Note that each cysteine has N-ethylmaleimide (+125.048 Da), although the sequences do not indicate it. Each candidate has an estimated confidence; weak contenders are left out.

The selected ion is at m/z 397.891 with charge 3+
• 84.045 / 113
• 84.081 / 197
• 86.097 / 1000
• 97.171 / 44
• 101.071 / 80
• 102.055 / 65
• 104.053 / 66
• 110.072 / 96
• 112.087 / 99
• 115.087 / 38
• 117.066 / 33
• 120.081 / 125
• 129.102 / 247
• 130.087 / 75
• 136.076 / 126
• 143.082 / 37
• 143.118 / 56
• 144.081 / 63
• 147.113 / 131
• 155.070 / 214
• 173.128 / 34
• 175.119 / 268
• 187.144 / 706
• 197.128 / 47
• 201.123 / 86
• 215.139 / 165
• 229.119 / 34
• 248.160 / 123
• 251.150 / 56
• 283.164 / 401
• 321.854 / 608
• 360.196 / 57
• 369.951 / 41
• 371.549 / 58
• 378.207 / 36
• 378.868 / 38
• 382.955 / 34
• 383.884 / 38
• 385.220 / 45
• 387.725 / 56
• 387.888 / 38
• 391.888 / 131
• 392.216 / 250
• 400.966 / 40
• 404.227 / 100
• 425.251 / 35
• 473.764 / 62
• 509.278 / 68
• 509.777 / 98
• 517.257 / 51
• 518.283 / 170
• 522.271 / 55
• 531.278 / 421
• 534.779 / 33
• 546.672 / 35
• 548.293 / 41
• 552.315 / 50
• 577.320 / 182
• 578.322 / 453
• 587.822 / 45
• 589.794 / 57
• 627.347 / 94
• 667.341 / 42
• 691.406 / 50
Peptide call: LDRIESFRR [95%]
PTMs: none
Chemical formula: C51H86N18O15
Explained intensity: 48%
Bonds covered: 5 of 8
Taxon: Drosophila melanogaster
Residues the ladder does not order: I4-E5, S6-R8
Identified fragments: 175.12 (y1), 283.16 (y4 2+), 404.23 (y6 2+), 321.85 (y7 3+), 360.20 (y8 3+), 229.12 (b2), 385.22 (b3), 627.35 (b5), 509.28 (b8 2+), 548.29 (y4-NH3), 473.76 (y7-NH3 2+), 531.28 (y8-NH3 2+), 201.12 (a2), 391.89 (prec-H2O 3+), 392.22 (prec-NH3 3+), 84.05 (imm. E-H2O), 86.10 (imm. L/I), 102.06 (imm. E), 112.09 (imm. R-NH3), 120.08 (imm. F)

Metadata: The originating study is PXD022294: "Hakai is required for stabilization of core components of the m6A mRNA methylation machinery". The sample under study is from Drosophila melanogaster. Recorded for this sample: strain: S2R+; material: cells; genotype: control knockdown (lacZ dsRNA). The protease used was trypsin. Run on Q Exactive Plus, fragmented with HCD.